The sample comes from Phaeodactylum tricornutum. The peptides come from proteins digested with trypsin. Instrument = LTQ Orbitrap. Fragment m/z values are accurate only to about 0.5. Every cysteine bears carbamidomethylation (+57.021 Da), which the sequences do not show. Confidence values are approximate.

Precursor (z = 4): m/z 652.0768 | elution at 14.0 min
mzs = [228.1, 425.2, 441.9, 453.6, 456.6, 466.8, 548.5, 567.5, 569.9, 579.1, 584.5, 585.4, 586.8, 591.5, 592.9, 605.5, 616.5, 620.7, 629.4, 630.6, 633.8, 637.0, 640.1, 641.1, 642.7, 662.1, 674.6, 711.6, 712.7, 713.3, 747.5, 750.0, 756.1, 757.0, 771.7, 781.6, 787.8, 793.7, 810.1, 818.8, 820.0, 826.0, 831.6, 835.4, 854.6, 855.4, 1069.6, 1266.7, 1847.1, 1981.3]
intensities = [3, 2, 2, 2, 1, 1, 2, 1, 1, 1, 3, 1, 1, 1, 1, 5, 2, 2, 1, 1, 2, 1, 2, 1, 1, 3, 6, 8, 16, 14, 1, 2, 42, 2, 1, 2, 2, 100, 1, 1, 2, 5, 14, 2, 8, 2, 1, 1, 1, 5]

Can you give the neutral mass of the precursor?
Multiplying (m/z − 1.00728) by 4 gives a neutral mass of 2604.278 Da.

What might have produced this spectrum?
LNLEDNDRDVVINYNNDKTNVK
Reliability: 99%

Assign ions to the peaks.
- 441.9: y11^3+
- 548.5: y9^2+
- 605.5: y10^2+
- 662.1: y11^2+
- 674.6: y17^3+
- 711.6: y12^2+
- 712.7: y18^3+
- 756.1: b13^2+
- 793.7: y20^3+
- 831.6: y21^3+

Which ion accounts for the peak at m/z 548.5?
m/z 548.5 is due to y9^2+, that is, the last 9 residues (YNNDKTNVK), charge 2+.